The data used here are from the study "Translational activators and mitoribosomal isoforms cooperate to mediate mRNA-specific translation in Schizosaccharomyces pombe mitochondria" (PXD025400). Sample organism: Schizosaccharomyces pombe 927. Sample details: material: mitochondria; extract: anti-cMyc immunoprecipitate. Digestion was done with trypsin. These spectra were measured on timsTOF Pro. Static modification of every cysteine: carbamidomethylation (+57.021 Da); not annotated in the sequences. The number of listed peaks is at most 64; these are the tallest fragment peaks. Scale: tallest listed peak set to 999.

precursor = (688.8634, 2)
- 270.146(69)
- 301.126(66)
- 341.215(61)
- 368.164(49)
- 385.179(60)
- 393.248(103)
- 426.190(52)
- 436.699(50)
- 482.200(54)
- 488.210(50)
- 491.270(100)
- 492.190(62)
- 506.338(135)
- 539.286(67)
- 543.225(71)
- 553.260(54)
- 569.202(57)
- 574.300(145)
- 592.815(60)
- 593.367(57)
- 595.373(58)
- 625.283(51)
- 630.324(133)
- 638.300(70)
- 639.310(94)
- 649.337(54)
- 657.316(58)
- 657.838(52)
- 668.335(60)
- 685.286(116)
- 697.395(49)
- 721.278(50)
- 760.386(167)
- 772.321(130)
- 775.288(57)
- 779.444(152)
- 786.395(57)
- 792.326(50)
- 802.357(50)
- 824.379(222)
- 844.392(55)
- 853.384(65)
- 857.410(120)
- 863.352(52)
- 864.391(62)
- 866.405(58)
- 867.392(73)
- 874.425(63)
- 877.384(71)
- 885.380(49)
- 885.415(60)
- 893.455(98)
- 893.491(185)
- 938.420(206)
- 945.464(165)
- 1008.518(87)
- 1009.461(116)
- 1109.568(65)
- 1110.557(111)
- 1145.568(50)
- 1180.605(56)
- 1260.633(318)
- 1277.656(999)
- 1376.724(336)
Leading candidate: VPATDNWSLFVK (very strong, 99%)
Mods: none
Intensity explained: 41%
Backbone bonds with an ion: 9 of 11
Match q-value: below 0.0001
Protein match: Putative cell agglutination protein pfl8 (pfl8, Q92344)
Location: 265-276
Organism: Schizosaccharomyces pombe
Measured neutral mass: 1375.712 Da
Annotated peaks:
270.146	internal PAT
393.248	y3
506.338	y4
593.367	y5
630.324	y11-H2O++
779.444	y6
853.384	b8-H2O
893.491	y7
1008.518	y8
1109.568	y9
1180.605	y10
1260.633	y11-NH3
1277.656	y11
1376.724	precursor